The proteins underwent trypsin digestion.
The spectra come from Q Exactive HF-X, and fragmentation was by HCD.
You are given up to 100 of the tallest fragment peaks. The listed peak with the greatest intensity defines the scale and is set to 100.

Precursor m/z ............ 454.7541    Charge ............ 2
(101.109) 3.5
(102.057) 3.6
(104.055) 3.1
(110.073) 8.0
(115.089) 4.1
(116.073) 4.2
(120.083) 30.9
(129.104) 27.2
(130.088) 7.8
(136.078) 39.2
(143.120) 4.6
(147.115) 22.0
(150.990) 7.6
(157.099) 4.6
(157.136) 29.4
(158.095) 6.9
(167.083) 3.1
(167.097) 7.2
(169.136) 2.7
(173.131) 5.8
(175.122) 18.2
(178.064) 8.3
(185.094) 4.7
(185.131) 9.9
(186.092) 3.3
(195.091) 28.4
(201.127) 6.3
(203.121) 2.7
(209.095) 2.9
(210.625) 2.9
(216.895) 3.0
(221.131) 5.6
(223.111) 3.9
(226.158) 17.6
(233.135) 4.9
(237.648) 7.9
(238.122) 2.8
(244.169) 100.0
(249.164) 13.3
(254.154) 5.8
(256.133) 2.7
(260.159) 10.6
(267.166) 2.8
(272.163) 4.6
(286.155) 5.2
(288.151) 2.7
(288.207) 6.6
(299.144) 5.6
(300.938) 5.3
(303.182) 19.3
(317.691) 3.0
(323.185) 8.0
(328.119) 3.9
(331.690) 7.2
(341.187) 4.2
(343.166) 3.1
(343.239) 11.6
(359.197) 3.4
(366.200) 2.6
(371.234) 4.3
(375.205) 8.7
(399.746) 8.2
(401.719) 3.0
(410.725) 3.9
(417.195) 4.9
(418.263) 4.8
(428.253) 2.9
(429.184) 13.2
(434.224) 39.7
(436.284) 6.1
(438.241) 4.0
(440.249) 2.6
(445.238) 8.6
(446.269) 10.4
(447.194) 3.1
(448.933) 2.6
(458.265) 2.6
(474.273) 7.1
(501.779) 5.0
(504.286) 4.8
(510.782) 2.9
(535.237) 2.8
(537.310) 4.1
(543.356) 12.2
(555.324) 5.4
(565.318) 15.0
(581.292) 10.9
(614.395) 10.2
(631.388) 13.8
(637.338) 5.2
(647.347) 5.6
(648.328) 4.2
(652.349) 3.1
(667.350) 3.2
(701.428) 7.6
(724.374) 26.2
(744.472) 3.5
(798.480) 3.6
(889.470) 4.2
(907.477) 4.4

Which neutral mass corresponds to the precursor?
It comes to 907.494 Da, via (m/z − 1.00728) × 2.

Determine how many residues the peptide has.
A total of 8 residues.

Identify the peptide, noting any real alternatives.
AISYVAER (95%)

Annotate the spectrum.
175.12 is y_1, 375.21 is y_3, 474.27 is y_4, 637.34 is y_5, 724.37 is y_6, 185.13 is b_2, 272.16 is b_3, 158.10 is y_1-NH3, 286.16 is y_2-H2O, 410.73 is y_7-NH3++, 254.15 is b_3-H2O, 157.14 is a_2, 244.17 is a_3, 102.06 is immonium E, 136.08 is immonium Y
Apparently also in the isolation window: GHKIEPSASLVPK, charge 3, m/z 454.94; its peaks: 147.12 is y_1, 195.09 is b_2, 323.19 is b_3, 343.24 is y_3, 543.36 is y_5, 565.32 is b_5, 614.40 is y_6, 701.43 is y_7, 798.48 is y_8, 907.48 is b_9